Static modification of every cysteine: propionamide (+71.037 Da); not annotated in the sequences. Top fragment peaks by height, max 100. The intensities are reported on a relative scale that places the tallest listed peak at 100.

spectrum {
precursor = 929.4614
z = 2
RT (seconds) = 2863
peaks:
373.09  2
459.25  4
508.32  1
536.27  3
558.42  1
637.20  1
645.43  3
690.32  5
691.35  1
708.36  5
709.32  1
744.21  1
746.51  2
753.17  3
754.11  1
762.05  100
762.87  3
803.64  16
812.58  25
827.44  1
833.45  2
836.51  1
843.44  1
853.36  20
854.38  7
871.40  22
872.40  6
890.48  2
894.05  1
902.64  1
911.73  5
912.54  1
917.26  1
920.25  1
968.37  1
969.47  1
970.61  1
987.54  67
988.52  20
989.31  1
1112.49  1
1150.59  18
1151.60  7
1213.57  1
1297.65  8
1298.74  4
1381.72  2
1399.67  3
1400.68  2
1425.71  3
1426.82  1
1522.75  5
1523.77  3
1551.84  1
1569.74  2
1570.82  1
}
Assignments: 459.25 is y4, 645.43 is y6, 690.32 is b6-H2O, 708.36 is b6, 709.32 is b6 iso1, 746.51 is y7, 762.05 is y14++, 803.64 is y15-H2O++, 812.58 is y15++, 853.36 is b7-H2O, 871.40 is b7, 987.54 is y10, 988.52 is y10 iso1, 1112.49 is b10, 1150.59 is y11, 1151.60 is y11 iso1, 1213.57 is b11, 1297.65 is y12, 1298.74 is y12 iso1, 1399.67 is b13, 1400.68 is b13 iso1, 1425.71 is y13, 1426.82 is y13 iso1, 1522.75 is y14, 1523.77 is y14 iso1, 1569.74 is b15, 1570.82 is b15 iso1
Possible sequences: {"AYTPQFYPGSTSVGINR": "99%"}
Monoisotopic mass: 1856.9057 Da
Mass error: +1.4 ppm
Bond coverage: 10 of 16
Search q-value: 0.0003
Observed mass: 1856.908 Da
Order not fixed by the main ion series: A1-Y2, P8-S10, S12-V13, G14-I15, N16-R17

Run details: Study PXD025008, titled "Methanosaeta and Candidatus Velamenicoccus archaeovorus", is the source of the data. Protein digestion was performed with trypsin. The peptide ions were fragmented by CID; the mass spectrometer was LTQ Orbitrap Velos. Low-resolution MS/MS; allow 0.5 m/z on fragment masses.